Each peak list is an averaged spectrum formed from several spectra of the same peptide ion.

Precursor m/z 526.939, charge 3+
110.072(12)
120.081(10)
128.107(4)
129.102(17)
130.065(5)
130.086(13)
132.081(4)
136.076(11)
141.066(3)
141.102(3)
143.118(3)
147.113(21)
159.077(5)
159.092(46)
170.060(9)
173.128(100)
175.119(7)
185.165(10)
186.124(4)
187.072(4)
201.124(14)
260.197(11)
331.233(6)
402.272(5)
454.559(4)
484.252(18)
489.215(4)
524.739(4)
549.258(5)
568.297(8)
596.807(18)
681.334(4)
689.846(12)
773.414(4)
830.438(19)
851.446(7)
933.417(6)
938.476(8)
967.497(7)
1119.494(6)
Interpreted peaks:
  110.072 imm. H
  129.102 y1-H2O
  130.086 y1-NH3
  147.113 y1
  159.092 imm. W
  173.128 a2
  201.124 b2
  260.197 y2
  331.233 y3
  402.272 y4
  484.252 y10(2+)
  568.297 y12(2+)
  596.807 y13(2+)
  681.334 y14-NH3(2+)
  689.846 y14(2+)
  773.414 y8
  830.438 y9
  967.497 y10
Possible sequences:
  SLWGPAHGGANEAALK (confident)
Mods: none
Elemental formula: C70H107N21O21
Monoisotopic mass: 1577.7950 Da
Cleavages seen: 10 of 15
Protein: Citrate synthase (gltA, P0ABH7)
Position in protein: 259-274

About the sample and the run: Organism(s): Escherichia coli. Fragmentation mode: HCD.